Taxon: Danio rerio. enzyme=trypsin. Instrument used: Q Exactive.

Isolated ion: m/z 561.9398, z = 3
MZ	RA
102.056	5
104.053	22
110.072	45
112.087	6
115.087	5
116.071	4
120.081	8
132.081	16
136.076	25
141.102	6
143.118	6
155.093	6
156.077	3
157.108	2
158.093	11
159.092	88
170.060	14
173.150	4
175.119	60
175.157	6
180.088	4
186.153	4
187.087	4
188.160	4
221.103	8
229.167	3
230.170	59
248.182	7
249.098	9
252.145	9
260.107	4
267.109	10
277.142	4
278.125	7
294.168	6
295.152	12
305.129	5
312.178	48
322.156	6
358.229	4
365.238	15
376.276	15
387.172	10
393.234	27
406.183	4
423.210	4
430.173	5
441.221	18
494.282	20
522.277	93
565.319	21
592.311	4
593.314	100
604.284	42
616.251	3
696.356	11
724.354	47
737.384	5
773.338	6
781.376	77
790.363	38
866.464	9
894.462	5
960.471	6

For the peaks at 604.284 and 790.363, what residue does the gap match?
The observed gap, 186.079, agrees with the residue mass of tryptophan (W), 186.079.

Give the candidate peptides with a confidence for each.
[+229.1629]-YEAMGIWYEHR
Match confidence: 99%
Other candidates: nothing close

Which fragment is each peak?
[(102.056, "Imm-E"), (104.053, "Imm-M"), (110.072, "Imm-H"), (112.087, "Imm-R-17"), (136.076, "Imm-Y"), (157.108, "y1-18"), (158.093, "y1-17"), (159.092, "Imm-W"), (175.119, "y1"), (230.170, "tag ion"), (249.098, "EH-18 internal"), (260.107, "AMG internal"), (267.109, "EH internal"), (294.168, "y2-18"), (295.152, "y2-17"), (312.178, "y2"), (365.238, "a1"), (387.172, "y5-17^2+"), (393.234, "b1"), (423.210, "y3-18"), (430.173, "YEH internal"), (441.221, "y3"), (494.282, "a2"), (522.277, "b2"), (565.319, "a3"), (593.314, "b3"), (604.284, "y4"), (616.251, "WYEH internal"), (696.356, "a4"), (724.354, "b4"), (773.338, "y5-17"), (781.376, "b5"), (790.363, "y5"), (866.464, "a6"), (894.462, "b6"), (960.471, "y7")]

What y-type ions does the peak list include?
y1, y2, y3, y4, y5 and y7.

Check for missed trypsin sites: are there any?
No missed sites.